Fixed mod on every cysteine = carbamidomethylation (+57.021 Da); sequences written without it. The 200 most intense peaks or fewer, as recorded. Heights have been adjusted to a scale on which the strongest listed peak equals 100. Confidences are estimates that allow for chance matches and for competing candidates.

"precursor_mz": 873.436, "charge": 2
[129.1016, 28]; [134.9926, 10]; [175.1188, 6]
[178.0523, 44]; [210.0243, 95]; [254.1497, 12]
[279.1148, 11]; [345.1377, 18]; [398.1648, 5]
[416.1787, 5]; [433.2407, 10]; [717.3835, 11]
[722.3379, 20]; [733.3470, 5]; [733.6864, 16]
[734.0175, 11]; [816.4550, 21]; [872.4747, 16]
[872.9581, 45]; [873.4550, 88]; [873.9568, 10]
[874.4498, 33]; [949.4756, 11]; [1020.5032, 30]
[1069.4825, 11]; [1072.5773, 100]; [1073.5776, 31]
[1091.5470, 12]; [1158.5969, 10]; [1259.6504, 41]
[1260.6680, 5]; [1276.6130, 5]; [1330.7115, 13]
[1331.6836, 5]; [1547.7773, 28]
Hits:
* ASADAATNDIVNAVNTAK: very likely, 90%
PTMs: none | Protein: Methyl-accepting chemotaxis transducer (PP_1488, Q88MT0) | Protein positions: 171-188 | Observed mass: 1744.857 Da
Identified fragments: 129.1016 y1-H2O | 345.1377 b4 | 398.1648 b5-H2O | 416.1787 b5 | 433.2407 y4 | 717.3835 y7 | 816.4550 y8 | 1158.5969 y11 | 1259.6504 y12 | 1330.7115 y13

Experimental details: organism=Pseudomonas putida KT2440. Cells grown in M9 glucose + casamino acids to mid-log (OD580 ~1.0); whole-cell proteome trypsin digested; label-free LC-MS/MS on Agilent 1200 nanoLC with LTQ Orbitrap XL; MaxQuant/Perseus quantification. Recorded for this sample: strain: PaW85 (KT2440 isogenic); material: whole cells; genotype: wild type; medium: M9 glucose + casamino acids; time: mid-log phase. Digestion was done with trypsin. Mass spectrometer used: LTQ Orbitrap XL.